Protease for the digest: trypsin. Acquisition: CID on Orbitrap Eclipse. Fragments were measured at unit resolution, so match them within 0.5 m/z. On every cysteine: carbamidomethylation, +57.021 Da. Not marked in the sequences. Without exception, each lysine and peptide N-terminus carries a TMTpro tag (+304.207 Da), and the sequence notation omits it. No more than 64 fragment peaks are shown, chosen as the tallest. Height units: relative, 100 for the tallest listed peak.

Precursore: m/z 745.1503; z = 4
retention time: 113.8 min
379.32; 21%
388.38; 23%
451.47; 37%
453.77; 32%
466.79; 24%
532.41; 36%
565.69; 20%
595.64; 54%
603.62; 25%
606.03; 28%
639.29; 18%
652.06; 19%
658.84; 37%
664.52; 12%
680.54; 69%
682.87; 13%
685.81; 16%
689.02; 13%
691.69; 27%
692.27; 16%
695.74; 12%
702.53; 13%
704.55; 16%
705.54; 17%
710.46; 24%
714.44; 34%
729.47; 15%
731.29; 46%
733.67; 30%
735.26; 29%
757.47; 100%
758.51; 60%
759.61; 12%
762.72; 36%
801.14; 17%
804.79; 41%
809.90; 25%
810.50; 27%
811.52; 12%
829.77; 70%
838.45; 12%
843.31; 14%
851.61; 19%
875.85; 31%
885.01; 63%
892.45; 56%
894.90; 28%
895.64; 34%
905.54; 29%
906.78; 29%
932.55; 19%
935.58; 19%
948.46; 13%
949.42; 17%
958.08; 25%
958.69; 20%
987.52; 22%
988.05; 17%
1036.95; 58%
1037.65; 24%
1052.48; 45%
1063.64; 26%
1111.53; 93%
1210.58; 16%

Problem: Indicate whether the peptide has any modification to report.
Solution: No.

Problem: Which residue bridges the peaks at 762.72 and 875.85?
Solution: The match is leucine or isoleucine (L/I): gap 113.13, residue mass 113.08.

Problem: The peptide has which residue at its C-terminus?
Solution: R, arginine.

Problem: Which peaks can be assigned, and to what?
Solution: 595.64 [y7²⁺], 652.06 [y8²⁺], 731.29 [y10²⁺], 757.47 [y6], 758.51 [y6 13C], 762.72 [b4], 801.14 [b11-H2O²⁺], 804.79 [y11²⁺], 829.77 [b12-H2O²⁺], 875.85 [b5], 958.08 [y13²⁺], 1052.48 [y15²⁺], 1063.64 [b7], 1111.53 [b14²⁺]

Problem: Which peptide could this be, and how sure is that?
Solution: ITDQIGMFCFTGLKPEQVER
Chance of being right: 0.99

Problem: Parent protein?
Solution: Aspartate aminotransferase, mitochondrial (Got2, P05202), residues 374 to 393.

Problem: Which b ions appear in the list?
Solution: b4, b5, b7 and b14.

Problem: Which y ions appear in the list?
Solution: y6, y7, y8, y10, y11, y13 and y15.